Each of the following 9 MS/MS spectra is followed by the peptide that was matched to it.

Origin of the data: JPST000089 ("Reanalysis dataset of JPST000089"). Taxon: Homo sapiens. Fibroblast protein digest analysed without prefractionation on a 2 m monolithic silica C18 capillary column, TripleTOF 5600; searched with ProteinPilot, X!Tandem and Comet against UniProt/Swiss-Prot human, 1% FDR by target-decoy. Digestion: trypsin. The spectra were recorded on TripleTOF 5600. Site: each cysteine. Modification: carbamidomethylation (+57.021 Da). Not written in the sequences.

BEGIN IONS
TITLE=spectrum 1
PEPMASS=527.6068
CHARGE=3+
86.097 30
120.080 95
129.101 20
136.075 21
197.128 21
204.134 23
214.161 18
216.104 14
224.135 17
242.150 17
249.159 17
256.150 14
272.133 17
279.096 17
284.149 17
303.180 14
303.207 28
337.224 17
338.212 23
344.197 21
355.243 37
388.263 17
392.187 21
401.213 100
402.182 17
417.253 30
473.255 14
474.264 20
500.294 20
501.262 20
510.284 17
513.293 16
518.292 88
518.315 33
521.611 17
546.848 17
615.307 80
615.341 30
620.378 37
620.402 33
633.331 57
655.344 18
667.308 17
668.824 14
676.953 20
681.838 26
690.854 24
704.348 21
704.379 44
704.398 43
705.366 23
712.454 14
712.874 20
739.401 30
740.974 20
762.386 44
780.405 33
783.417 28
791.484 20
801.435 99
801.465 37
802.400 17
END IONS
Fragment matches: y2 at 204.134, y3 at 303.207, y4 at 417.253, y6 at 704.379, y7 at 801.435, y7^2+ at 401.213, b2 at 242.150, b3 at 355.243, b4 at 518.292, b5 at 633.331, b6 at 780.405, y7-H2O at 783.417, b2-H2O at 224.135, b3-H2O at 337.224, b3-NH3 at 338.212, b4-H2O at 500.294, b4-NH3 at 501.262, b5-H2O at 615.307, b6-H2O at 762.386, a2 at 214.161, p-H2O^3+ at 521.611, LYD internal at 392.187, WTN internal at 402.182, immonium L/I at 86.097, immonium F at 120.080, immonium Y at 136.075
Match: QLLYDFPWTNVGK - 99%
Theoretical neutral mass: 1579.8035 Da; Intensity explained: 57%; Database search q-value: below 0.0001

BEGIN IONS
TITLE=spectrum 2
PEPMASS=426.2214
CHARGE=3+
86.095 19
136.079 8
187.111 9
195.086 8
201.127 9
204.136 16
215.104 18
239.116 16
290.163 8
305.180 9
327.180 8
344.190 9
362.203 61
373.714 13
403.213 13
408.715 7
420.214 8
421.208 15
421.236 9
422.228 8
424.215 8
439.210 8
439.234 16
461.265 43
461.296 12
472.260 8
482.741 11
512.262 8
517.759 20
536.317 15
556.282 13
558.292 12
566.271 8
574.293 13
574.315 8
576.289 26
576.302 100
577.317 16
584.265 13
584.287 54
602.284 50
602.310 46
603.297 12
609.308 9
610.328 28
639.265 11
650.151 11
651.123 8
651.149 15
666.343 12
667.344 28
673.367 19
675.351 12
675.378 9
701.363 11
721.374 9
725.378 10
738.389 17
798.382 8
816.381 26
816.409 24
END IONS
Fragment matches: y2 at 204.136, y3 at 305.180, y4 at 362.203, y5 at 461.265, y6 at 576.302, y7 at 675.378, b2 at 239.116, b4 at 439.234, b5 at 602.284, b6 at 701.363, b7 at 816.381, y2-NH3 at 187.111, y4-H2O at 344.190, y6-H2O at 558.292, b5-H2O at 584.287, b7-H2O at 798.382, a6 at 673.367, p-H2O^3+ at 420.214, VD internal at 215.104, immonium L/I at 86.095
Match: HTLSYVDVGTGK - 99%
Theoretical neutral mass: 1275.6459 Da; Intensity explained: 48%; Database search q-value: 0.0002

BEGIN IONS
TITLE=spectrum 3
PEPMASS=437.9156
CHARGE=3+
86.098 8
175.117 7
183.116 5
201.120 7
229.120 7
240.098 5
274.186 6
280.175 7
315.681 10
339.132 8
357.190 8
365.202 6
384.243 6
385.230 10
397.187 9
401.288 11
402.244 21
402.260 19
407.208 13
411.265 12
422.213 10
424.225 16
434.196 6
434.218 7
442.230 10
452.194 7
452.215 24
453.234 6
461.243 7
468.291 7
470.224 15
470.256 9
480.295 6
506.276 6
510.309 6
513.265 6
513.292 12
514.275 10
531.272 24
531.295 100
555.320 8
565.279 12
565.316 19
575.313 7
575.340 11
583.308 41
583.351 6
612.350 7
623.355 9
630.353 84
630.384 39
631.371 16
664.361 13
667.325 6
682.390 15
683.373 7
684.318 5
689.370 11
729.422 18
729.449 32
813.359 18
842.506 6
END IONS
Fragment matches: y1 at 175.117, y2 at 274.186, y3 at 402.244, y4 at 531.295, y5 at 630.353, y5^2+ at 315.681, y6 at 729.422, y7 at 842.506, b5 at 470.224, b6 at 583.308, y5-H2O at 612.350, b4-H2O at 339.132, b5-H2O at 452.215, b7-H2O at 664.361, a5 at 442.230, SL internal at 201.120, immonium L/I at 86.098
Match: DGPSLLVVEQVR - 99%
Theoretical neutral mass: 1310.7194 Da; Intensity explained: 44%; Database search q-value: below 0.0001

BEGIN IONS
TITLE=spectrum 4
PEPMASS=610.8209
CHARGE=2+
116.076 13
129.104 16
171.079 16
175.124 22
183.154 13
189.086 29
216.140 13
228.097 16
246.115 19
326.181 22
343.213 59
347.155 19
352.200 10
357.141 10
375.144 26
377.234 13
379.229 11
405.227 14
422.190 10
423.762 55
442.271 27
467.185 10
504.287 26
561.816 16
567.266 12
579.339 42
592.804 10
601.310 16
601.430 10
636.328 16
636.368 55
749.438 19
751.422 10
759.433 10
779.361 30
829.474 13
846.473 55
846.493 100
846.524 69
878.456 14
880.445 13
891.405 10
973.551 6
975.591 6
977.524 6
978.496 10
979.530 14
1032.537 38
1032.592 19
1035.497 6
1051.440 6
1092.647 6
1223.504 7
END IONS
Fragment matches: y3 at 343.213, y4 at 442.271, y5 at 579.339, y6 at 636.368, y7 at 749.438, y8 at 846.493, b2 at 189.086, b4 at 375.144, b8 at 779.361, y3-NH3 at 326.181, y8-NH3 at 829.474, b2-H2O at 171.079, b3-H2O at 228.097, b4-H2O at 357.141, a4 at 347.155
Match: STGEPLGHVPAR - 99%
Theoretical neutral mass: 1219.6309 Da; Intensity explained: 43%; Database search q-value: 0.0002

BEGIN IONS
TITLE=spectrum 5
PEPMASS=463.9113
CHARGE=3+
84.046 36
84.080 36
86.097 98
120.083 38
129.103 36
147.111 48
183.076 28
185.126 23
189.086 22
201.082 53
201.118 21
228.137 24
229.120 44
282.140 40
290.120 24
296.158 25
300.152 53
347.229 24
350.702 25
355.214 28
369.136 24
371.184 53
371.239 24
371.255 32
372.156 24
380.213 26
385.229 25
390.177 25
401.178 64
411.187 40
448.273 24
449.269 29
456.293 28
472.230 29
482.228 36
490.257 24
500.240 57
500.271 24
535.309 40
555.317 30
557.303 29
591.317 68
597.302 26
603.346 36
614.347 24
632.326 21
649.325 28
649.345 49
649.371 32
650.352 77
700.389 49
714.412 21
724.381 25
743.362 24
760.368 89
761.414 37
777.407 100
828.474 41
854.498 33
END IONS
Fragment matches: y1 at 147.111, y3 at 347.229, y4 at 448.273, y5 at 535.309, y6 at 649.345, y7 at 777.407, b2 at 201.082, b3 at 300.152, b5 at 500.240, y6-NH3 at 632.326, y7-NH3 at 760.368, b2-H2O at 183.076, b3-H2O at 282.140, b4-H2O at 411.187, b5-H2O at 482.228, immonium K-NH3 at 84.080, immonium L/I at 86.097
Match: EAVEAIQNSTSIK - 99%
Theoretical neutral mass: 1388.7147 Da; Intensity explained: 38%; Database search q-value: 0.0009

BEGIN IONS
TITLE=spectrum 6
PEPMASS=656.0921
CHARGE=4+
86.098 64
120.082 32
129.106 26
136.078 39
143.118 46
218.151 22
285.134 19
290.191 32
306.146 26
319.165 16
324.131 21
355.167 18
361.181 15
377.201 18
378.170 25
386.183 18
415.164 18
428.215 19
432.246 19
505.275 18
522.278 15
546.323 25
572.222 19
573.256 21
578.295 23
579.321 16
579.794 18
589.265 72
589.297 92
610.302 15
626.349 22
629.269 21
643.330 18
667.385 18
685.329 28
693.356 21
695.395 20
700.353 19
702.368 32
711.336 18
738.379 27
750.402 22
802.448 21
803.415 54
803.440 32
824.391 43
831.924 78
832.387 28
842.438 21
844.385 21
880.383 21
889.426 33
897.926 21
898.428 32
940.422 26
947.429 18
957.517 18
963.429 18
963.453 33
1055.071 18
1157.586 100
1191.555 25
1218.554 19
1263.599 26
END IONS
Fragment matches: y2 at 218.151, y5 at 546.323, y7 at 803.415, y11 at 1157.586, y12^2+ at 643.330, y14^2+ at 750.402, y15^2+ at 831.924, b9-H2O at 842.438, VYD internal at 378.170, immonium L/I at 86.098, immonium F at 120.082, immonium Y at 136.078
Match: ATGSPVSIFVYDVKPGAEEQTQVAK - 90%
Theoretical neutral mass: 2620.3384 Da; Intensity explained: 28%; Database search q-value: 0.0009

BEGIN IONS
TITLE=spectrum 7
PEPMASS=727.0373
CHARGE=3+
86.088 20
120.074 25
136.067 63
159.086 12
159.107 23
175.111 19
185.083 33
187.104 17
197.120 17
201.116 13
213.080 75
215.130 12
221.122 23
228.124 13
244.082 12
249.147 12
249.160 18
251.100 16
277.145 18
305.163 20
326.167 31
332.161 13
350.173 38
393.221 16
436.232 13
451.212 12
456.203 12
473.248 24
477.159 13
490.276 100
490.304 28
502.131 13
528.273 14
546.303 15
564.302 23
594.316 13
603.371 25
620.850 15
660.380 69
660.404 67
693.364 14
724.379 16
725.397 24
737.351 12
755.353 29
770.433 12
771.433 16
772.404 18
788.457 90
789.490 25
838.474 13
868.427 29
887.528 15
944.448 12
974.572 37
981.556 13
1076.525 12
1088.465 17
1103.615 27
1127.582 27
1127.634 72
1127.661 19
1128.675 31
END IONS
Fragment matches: y3 at 393.221, y4 at 490.276, y5 at 603.371, y6 at 660.380, y7 at 788.457, b2 at 187.104, b3 at 350.173, b5 at 564.302, y2-NH3 at 305.163, y4-NH3 at 473.248, b3-H2O at 332.161, b5-H2O at 546.303, b6-H2O at 693.364
Match: SVYITFSDYESVQGLPAFR - 90%
Theoretical neutral mass: 2178.0633 Da; Intensity explained: 29%; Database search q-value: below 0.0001

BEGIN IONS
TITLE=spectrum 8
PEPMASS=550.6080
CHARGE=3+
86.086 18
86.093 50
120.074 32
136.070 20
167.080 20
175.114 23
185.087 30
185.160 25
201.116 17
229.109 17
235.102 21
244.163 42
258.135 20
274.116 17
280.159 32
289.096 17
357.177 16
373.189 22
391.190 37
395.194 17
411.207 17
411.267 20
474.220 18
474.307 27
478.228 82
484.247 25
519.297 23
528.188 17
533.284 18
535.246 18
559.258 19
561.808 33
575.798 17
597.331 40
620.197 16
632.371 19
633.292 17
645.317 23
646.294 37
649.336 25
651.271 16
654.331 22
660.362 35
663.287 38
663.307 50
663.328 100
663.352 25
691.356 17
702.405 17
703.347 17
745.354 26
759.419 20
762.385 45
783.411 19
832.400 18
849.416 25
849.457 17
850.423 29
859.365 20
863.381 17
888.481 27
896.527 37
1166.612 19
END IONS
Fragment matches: y3 at 391.190, y4 at 478.228, y6 at 663.307, y7 at 762.385, y8 at 849.416, y11 at 1166.612, b5 at 484.247, b6 at 597.331, y3-H2O at 373.189, y6-NH3 at 646.294, y7-NH3 at 745.354, y8-NH3 at 832.400, b8-H2O at 783.411, PSLL internal at 411.267
Match: ADPSLLGFSVNASSER - 90%
Theoretical neutral mass: 1648.8057 Da; Intensity explained: 28%; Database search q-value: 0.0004

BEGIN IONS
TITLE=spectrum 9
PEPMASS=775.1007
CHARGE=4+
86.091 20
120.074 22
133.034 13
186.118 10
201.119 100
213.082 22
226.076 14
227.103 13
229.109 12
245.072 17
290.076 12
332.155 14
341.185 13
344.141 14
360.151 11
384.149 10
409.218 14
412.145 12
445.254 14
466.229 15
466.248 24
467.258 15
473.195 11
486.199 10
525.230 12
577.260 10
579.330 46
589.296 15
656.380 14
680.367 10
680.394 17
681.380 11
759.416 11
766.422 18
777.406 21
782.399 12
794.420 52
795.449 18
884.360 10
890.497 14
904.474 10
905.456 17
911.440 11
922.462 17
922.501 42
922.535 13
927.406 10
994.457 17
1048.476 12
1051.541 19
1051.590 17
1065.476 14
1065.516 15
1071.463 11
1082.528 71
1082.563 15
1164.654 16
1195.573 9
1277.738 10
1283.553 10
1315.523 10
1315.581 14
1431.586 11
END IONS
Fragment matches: y3 at 409.218, y4 at 466.248, y5 at 579.330, y6 at 680.367, y7 at 794.420, y8 at 922.462, y10 at 1195.573, b3 at 344.141, b4 at 473.195, y8-H2O at 904.474, y8-NH3 at 905.456, y9-NH3 at 1065.476, y10-H2O^2+ at 589.296, a2 at 201.119, CLPD internal at 486.199
Match: DIDECESGIHNCLPDFICQNTLGSFR - 90%
Theoretical neutral mass: 3096.3376 Da; Intensity explained: 33%; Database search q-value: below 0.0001